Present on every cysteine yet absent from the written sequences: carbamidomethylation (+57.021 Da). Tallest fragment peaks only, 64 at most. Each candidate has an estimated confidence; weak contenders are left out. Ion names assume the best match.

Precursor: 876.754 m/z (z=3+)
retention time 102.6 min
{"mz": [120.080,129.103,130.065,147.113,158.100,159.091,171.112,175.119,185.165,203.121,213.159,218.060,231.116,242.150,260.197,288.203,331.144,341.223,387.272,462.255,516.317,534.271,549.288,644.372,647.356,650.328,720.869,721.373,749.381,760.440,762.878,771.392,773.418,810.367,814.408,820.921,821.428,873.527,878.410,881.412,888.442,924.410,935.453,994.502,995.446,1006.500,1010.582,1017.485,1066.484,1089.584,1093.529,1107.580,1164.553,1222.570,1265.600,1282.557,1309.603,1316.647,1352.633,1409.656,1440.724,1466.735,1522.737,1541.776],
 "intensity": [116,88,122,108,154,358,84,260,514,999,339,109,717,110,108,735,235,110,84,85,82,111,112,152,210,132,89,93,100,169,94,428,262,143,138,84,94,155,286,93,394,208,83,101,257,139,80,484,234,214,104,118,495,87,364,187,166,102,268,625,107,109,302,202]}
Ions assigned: y1 = 147.11; y2 = 260.20; y4 = 462.26; y5 = 549.29; y7 = 810.37; y8 = 924.41; y9 = 995.45; y10 = 1066.48; y12 = 1282.56; b2 = 213.16; b10 = 1089.58; y1-H2O = 129.10; a2 = 185.17; Imm-W = 159.09
Hits:
* VLQPVHVGCVWASEAANCTSSDLK: high
Calculated mass: 2627.2472 Da | Intensity explained: 21% | Bonds covered: 11 of 23 | Protein match: Chromatin assembly factor 1 subunit A (Chaf1a, Q9QWF0) | Taxon: Mus musculus | Measured neutral mass: 2627.240 Da | Order not shown by the fragments: V1-L2, Q3-V10, W11-A12, S13-E14, C18-T19, S21-D22
Probable second peptide in the scan: MVLGSTFEDEQEVIR [z=2] - y1 = 175.12; b2 = 231.12; y2 = 288.20; y3 = 387.27; y4 = 516.32; y5 = 644.37; y6 = 773.42; y7 = 888.44; y8 = 1017.49; y9 = 1164.55; y10 = 1265.60; y11 = 1352.63; y12 = 1409.66; y13 = 1522.74

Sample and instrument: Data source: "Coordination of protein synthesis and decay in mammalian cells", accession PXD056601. Material from Mus musculus was analysed. The study asks how changes in global protein synthesis rates alter protein degradation and dilution rates in mammalian cells. It combines live-cell imaging and modelling with label-free proteomics of mouse fibroblasts (NIH/3T3) and mouse embryonic stem cells (CGR8) treated with cycloheximide or DMSO vehicle. Proteins were proteolysed with trypsin. Mass spectrometer: Orbitrap Exploris 480. Fragmentation method: HCD.